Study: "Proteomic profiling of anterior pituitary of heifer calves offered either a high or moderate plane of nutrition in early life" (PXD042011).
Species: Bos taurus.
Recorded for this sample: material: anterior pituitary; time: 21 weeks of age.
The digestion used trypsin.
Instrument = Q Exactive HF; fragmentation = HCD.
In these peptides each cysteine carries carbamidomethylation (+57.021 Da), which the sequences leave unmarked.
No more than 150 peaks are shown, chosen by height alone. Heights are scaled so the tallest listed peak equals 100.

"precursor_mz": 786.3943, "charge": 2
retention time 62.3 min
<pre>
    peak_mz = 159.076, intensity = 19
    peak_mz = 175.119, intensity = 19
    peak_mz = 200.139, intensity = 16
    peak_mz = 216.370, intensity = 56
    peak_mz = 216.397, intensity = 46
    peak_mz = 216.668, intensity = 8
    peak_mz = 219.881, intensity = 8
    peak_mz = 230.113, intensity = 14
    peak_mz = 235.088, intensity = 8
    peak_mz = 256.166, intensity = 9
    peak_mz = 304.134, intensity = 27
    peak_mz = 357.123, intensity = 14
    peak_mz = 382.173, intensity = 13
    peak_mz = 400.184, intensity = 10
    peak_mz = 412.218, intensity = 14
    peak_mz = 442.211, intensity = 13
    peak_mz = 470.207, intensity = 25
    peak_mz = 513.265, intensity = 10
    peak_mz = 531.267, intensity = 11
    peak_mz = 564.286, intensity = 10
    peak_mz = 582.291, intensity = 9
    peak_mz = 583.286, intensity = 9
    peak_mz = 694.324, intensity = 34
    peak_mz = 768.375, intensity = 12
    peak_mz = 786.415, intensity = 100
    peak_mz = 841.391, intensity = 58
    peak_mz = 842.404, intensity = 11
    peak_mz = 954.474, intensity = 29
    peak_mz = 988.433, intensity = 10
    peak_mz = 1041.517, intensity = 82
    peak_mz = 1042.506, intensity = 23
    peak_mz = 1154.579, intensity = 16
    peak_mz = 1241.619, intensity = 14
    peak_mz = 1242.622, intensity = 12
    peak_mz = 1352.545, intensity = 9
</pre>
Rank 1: SAATSLSLFYNNGAR
Conf.: 99%
Molecular formula: C68H106N20O23
Calculated mass: 1570.7740 Da
Error: +0.0 ppm
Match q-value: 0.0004
Protein: Laminin subunit alpha-5 (LAMA5, A0A3Q1MA79)
Precursor neutral mass: 1570.774 Da
Ions assigned: 1041.517 is b10 | 841.391 is y7 | 694.324 is y6 | 954.474 is y8 | 175.119 is y1 | 159.076 is b2 | 1154.579 is y10 | 230.113 is b3 | 1241.619 is y11 | 1242.622 is y11 iso1 | 531.267 is b6 | 400.184 is b5-H2O | 513.265 is b6-H2O